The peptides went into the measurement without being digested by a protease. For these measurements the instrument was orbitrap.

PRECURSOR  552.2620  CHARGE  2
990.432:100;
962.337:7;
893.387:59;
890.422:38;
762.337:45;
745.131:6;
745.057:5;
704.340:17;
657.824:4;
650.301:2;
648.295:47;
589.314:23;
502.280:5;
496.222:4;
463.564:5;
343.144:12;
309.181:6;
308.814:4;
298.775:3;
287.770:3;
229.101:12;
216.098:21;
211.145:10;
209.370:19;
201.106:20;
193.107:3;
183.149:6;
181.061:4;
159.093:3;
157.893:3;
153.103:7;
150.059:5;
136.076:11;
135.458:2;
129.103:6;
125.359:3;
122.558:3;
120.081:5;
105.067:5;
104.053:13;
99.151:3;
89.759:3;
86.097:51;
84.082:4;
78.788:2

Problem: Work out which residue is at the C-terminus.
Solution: Methionine (M).

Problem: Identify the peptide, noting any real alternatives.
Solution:
  LPMNPRNMM (99%)

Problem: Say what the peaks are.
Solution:
y8: 990.432
y7: 893.387
L/I immonium: 86.097
y5: 648.295
y6: 762.337
internal-PM-CO: 201.106
M immonium: 104.053
internal-PMN: 343.144
internal-PM: 229.101
b2: 211.145
a2: 183.149
y1: 150.059
Probable co-eluting peptide: SQWDSPMRV, 2+, precursor 553.26. Ions: b2 216.098, y4 502.280, y5 589.314, y6 704.340, y7 890.422